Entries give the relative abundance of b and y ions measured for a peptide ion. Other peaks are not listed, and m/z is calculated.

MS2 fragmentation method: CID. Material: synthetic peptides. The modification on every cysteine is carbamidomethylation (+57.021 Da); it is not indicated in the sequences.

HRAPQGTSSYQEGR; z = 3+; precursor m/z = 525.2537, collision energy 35
147.5873 3 <b2^2>
175.1190 40 <y1>
181.0951 13 <y3^2>
183.1059 24 <b3^2>
232.1404 437 <y2>
245.1244 29 <y4^2>
294.1673 328 <b2>
295.6615 489 <b5^2>
324.1722 267 <b6^2>
326.6561 138 <y5^2>
361.1830 639 <y3>
370.1721 42 <y6^2>
374.6961 875 <b7^2>
413.6881 88 <y7^2>
418.2121 526 <b8^2>
461.7281 272 <b9^2>
462.2572 151 <b4>
464.2120 55 <y8^2>
489.2416 999 <y4>
492.7227 59 <y9^2>
543.2598 275 <b10^2>
556.7520 32 <y10^2>
590.3157 341 <b5>
605.2784 286 <y11^2>
607.2891 250 <b11^2>
640.7969 366 <y12^2>
647.3372 276 <b6>
652.3049 967 <y5>
671.8104 717 <b12^2>
700.3211 80 <b13^2>
718.8475 323 <y13^2>
739.3369 989 <y6>
748.3849 109 <b7>
826.3690 879 <y7>
835.4169 31 <b8>
922.4490 37 <b9>
927.4166 94 <y8>
984.4381 315 <y9>
1085.5123 31 <b10>
1112.4967 15 <y10>
1209.5494 2 <y11>
1280.5865 1 <y12>

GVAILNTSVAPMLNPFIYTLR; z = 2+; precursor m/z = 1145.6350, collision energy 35
341.2183 7 <b4>
389.2507 24 <y3>
454.3024 14 <b5>
552.3140 57 <y4>
568.3453 14 <b6>
634.3470 11 <y10^2>
665.3981 18 <y5>
669.3930 26 <b7>
718.3920 26 <y12^2>
756.4250 30 <b8>
811.4421 25 <y14^2>
812.4665 30 <y6>
855.4935 114 <b9>
909.5193 280 <y7>
918.9875 34 <y16^2>
926.5306 102 <b10>
975.5295 66 <y17^2>
1023.5622 128 <y8>
1023.5833 128 <b11>
1032.0715 26 <y18^2>
1067.5901 42 <y19^2>
1117.1243 129 <y20^2>
1136.6462 76 <y9>
1154.6238 10 <b12>
1267.6868 63 <y10>
1267.7079 63 <b13>
1364.7395 999 <y11>
1381.7509 89 <b14>
1435.7766 816 <y12>
1478.8036 20 <b15>
1534.8451 109 <y13>
1621.8771 92 <y14>
1625.8719 8 <b16>
1722.9247 49 <y15>
1738.9561 65 <b17>
1836.9677 33 <y16>
1902.0194 14 <b18>
1950.0518 14 <y17>

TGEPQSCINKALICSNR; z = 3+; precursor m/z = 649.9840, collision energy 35
288.1190 55 <b3>
289.1619 14 <y2>
325.1580 18 <y5^2>
376.1939 35 <y3>
381.7000 18 <y6^2>
385.1718 10 <b4>
417.2185 4 <y7^2>
481.2660 18 <y8^2>
513.2303 22 <b5>
536.2245 170 <y4>
538.2875 27 <y9^2>
558.2611 28 <b10^2>
593.7797 95 <b11^2>
600.2624 41 <b6>
649.3086 2 <y5>
650.3217 2 <b12^2>
674.8448 37 <y11^2>
706.8638 84 <b13^2>
718.3608 57 <y12^2>
760.2930 16 <b7>
762.3927 76 <y6>
782.3901 33 <y13^2>
786.8791 19 <b14^2>
830.9165 999 <y14^2>
833.4298 44 <y7>
873.3771 24 <b8>
887.4166 29 <b16^2>
895.4378 48 <y15^2>
961.5248 8 <y8>
987.4200 11 <b9>
1075.5677 5 <y9>
1115.5150 14 <b10>
1186.5521 6 <b11>
1188.6517 2 <y10>
1299.6361 10 <b12>

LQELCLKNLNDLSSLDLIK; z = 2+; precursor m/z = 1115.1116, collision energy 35
371.1925 74 <b3>
373.2809 98 <y3>
484.2766 51 <b4>
488.3079 115 <y4>
502.2871 6 <y9^2>
559.3086 6 <y10^2>
601.3920 53 <y5>
644.3073 83 <b5>
671.3452 29 <b11^2>
672.8721 8 <y12^2>
688.4240 131 <y6>
727.8872 42 <b12^2>
736.9196 17 <y13^2>
757.3913 190 <b6>
771.4033 18 <b13^2>
775.4560 254 <y7>
793.4616 20 <y14^2>
814.9193 21 <b14^2>
871.4613 56 <b15^2>
873.4769 153 <y15^2>
885.4863 150 <b7>
888.5400 580 <y8>
928.9747 286 <b16^2>
930.0190 410 <y16^2>
985.5168 154 <b17^2>
994.5403 277 <y17^2>
999.5292 168 <b8>
1003.5670 180 <y9>
1042.0588 50 <b18^2>
1058.5696 62 <y18^2>
1112.6133 1 <b9>
1117.6100 30 <y10>
1226.6561 120 <b10>
1230.6940 297 <y11>
1341.6831 448 <b11>
1344.7369 999 <y12>
1454.7672 226 <b12>
1472.8319 440 <y13>
1541.7992 109 <b13>
1585.9159 226 <y14>
1628.8312 42 <b14>
1741.9153 71 <b15>
1745.9467 157 <y15>
1856.9423 231 <b16>
1859.0306 46 <y16>
1970.0262 61 <b17>
1988.0732 26 <y17>

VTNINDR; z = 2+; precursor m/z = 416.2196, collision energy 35
175.1190 281 <y1>
201.1234 401 <b2>
259.1401 43 <y4^2>
290.1459 54 <y2>
315.1663 110 <b3>
316.1616 134 <y5^2>
366.6854 208 <y6^2>
404.1888 870 <y3>
428.2504 138 <b4>
517.2729 296 <y4>
542.2933 112 <b5>
631.3158 999 <y5>
657.3203 104 <b6>
732.3635 123 <y6>

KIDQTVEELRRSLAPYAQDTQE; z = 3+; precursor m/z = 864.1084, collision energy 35
243.1396 2 <b4^2>
276.1190 28 <y2>
343.1976 12 <b6^2>
357.2133 65 <b3>
377.1667 56 <y3>
472.2402 24 <b8^2>
485.2718 19 <b4>
492.1936 30 <y4>
586.3195 35 <b5>
606.8328 27 <b10^2>
620.2522 40 <y5>
684.8834 41 <b11^2>
689.8335 47 <y12^2>
691.2893 25 <y6>
728.3994 65 <b12^2>
767.8840 103 <y13^2>
814.4305 105 <b7>
820.4600 330 <b14^2>
824.4261 354 <y14^2>
854.3527 60 <y7>
888.9474 35 <y15^2>
943.4731 46 <b8>
950.5180 138 <b16^2>
951.4054 145 <y8>
953.4687 80 <y16^2>
986.0366 159 <b17^2>
1003.0029 88 <y17^2>
1022.4425 55 <y9>
1053.5267 258 <y18^2>
1056.5571 35 <b9>
1107.5793 815 <b19^2>
1117.5560 433 <y19^2>
1158.1031 239 <b20^2>
1175.0695 999 <y20^2>
1212.6583 22 <b10>
1222.1324 245 <b21^2>
1222.5586 245 <y11>
1368.7594 14 <b11>
1378.6598 7 <y12>
1534.7609 6 <y13>
1639.9126 3 <b14>
1647.8448 3 <y14>

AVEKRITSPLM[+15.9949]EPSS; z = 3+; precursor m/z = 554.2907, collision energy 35
171.1128 3 <b2>
193.0819 11 <y2>
290.1347 103 <y3>
292.6794 1 <b5^2>
300.1554 2 <b3>
349.2214 1 <b6^2>
399.7452 5 <b7^2>
419.1772 41 <y4>
428.2504 1 <b4>
443.2613 16 <b8^2>
491.7876 11 <b9^2>
548.3297 6 <b10^2>
566.2126 10 <y5>
584.3515 1 <b5>
617.3108 1 <y11^2>
621.8474 243 <b11^2>
681.3583 1 <y12^2>
686.3687 999 <b12^2>
697.4355 1 <b6>
734.8951 62 <b13^2>
745.8796 22 <y13^2>
776.3495 5 <y7>
778.4111 638 <b14^2>
795.4138 1 <y14^2>
798.4832 3 <b7>
863.3815 2 <y8>
885.5153 2 <b8>
964.4292 1 <y9>
1095.6521 1 <b10>

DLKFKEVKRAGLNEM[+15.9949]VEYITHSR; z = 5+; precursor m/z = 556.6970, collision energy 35
167.4240 5 <y4^3>
175.1190 68 <y1>
179.1103 2 <b3^2>
200.1086 43 <y3^2>
205.1187 5 <y5^3>
211.4637 16 <b5^3>
229.1183 100 <b2>
250.6324 121 <y4^2>
254.4779 9 <b6^3>
259.4732 31 <y6^3>
262.1510 99 <y2>
287.5007 12 <b7^3>
302.4874 11 <y7^3>
307.1745 65 <y5^2>
316.6920 20 <b5^2>
330.1990 18 <b8^3>
335.5102 17 <y8^3>
357.2133 48 <b3>
381.2133 68 <b6^2>
382.2328 38 <b9^3>
384.5220 48 <y9^3>
388.7061 362 <y6^2>
399.2099 311 <y3>
405.9118 35 <b10^3>
424.9189 29 <b11^3>
427.5362 42 <y10^3>
453.2274 187 <y7^2>
462.6136 74 <b12^3>
465.5505 41 <y11^3>
494.7949 148 <b8^2>
500.2576 999 <y4>
500.6279 999 <b13^3>
502.7616 407 <y8^2>
503.2452 407 <y12^3>
504.2816 169 <b4>
522.2523 150 <y13^3>
545.9313 295 <y14^3>
572.8455 74 <b9^2>
576.2793 189 <y9^2>
592.6539 730 <b15^3>
608.3641 129 <b10^2>
613.3416 315 <y5>
625.6768 142 <b16^3>
632.3766 176 <b5>
636.8748 186 <b11^2>
640.6634 258 <y16^3>
640.8006 258 <y10^2>
668.6909 858 <b17^3>
673.6862 192 <y17^3>
693.4168 164 <b12^2>
716.7004 135 <y18^3>
723.0454 551 <b18^3>
750.4383 207 <b13^2>
754.3641 34 <y12^2>
759.3987 38 <y19^3>
760.7401 77 <b19^3>
761.4192 220 <b6>
776.4050 275 <y6>
782.8749 21 <y13^2>
794.4226 45 <b20^3>
808.4215 35 <y20^3>
814.9596 115 <b14^2>
818.3934 9 <y14^2>
840.1089 13 <b21^3>
851.1198 16 <y21^3>
860.4876 15 <b7>
888.4773 147 <b15^2>
888.8145 147 <y22^3>
896.4440 15 <y15^2>
905.4476 64 <y7>
938.0115 57 <b16^2>
988.5826 5 <b8>
1002.5328 126 <b17^2>
1004.5160 19 <y8>
1074.5470 1 <y18^2>
1084.0645 48 <b18^2>
1138.5945 1 <y19^2>
1144.6837 3 <b9>
1191.1304 1 <b20^2>
1272.7423 1 <b11>
1303.1758 1 <b22^2>
1332.7181 1 <y22^2>

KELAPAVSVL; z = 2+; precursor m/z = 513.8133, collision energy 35
231.1703 68 <y2>
258.1448 9 <b2>
270.1630 2 <b5^2>
305.6816 1 <b6^2>
318.2024 250 <y3>
355.2158 17 <b7^2>
371.2289 82 <b3>
398.7318 84 <b8^2>
417.2708 46 <y4>
442.2660 839 <b4>
448.2660 999 <b9^2>
488.3079 14 <y5>
539.3188 25 <b5>
585.3607 424 <y6>
610.3559 117 <b6>
656.3978 72 <y7>
709.4243 673 <b7>
769.4818 5 <y8>
796.4564 242 <b8>
895.5247 322 <b9>
898.5244 3 <y9>